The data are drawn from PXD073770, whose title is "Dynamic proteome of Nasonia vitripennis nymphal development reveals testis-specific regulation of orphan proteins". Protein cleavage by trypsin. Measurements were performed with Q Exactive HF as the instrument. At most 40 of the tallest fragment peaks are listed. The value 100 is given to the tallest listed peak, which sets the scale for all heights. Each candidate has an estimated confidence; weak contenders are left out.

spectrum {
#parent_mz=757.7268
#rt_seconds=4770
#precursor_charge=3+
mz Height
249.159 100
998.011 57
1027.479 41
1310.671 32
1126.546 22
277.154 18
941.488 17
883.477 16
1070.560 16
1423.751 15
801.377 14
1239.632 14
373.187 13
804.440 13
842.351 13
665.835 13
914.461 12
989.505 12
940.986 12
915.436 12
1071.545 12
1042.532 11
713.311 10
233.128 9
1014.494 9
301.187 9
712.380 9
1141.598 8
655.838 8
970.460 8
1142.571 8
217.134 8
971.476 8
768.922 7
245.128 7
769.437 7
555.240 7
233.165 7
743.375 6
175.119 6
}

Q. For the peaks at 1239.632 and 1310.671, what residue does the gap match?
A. Difference 71.039, in line with alanine (A) (residue mass 71.037).

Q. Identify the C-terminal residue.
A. The residue is arginine (R).

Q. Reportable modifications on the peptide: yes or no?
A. None.

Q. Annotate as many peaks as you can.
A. 175.12 is y1 +R, 970.46 is y9, 1027.48 is y10 +G, 1126.55 is y11 +V, 1239.63 is y12 +L, 1310.67 is y13 +A, 655.84 is y13²⁺, 1423.75 is y14 +I, 712.38 is y14²⁺, 768.92 is y15²⁺ +L, 804.44 is y16²⁺ +A, 883.48 is y18²⁺ +GT, 940.99 is y19²⁺ +D, 998.01 is y20²⁺ +N, 277.15 is b2 +YI, 989.51 is y20-NH3²⁺, 373.19 is b3-H2O, 249.16 is a2, 941.49 is y19²⁺+i

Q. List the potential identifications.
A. YINDGTALIALVGKEYGSGSSR
Confidence in the match: 0.99